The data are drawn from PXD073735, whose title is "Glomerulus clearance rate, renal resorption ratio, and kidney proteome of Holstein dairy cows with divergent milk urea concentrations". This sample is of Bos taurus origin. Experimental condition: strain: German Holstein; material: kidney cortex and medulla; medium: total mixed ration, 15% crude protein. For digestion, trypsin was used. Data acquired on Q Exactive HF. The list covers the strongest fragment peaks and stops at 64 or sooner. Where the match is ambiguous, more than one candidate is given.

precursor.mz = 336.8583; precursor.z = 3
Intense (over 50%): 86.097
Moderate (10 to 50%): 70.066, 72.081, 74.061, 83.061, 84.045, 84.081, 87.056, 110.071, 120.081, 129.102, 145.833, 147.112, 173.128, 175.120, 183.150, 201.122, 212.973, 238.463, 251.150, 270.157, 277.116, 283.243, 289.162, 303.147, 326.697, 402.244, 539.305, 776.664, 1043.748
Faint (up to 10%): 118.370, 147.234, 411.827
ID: NELLHLGGR
Est. probability: 0.99
Chemical formula: C43H73N15O13
Calculated mass: 1007.5512 Da
Intensity explained: 49%
Cleavages seen: 5 of 8
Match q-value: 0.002
Protein's organism: Bos taurus
Precursor neutral mass: 1007.553 Da
Annotated peaks: 86.097 L/I immonium, 270.157 y5++, 402.244 y4+, 110.071 H immonium, 84.045 E-H2O immonium, 289.162 y3+, 326.697 y6++, 251.150 int(LH), 175.120 y1+, 87.056 a1+, 539.305 y5+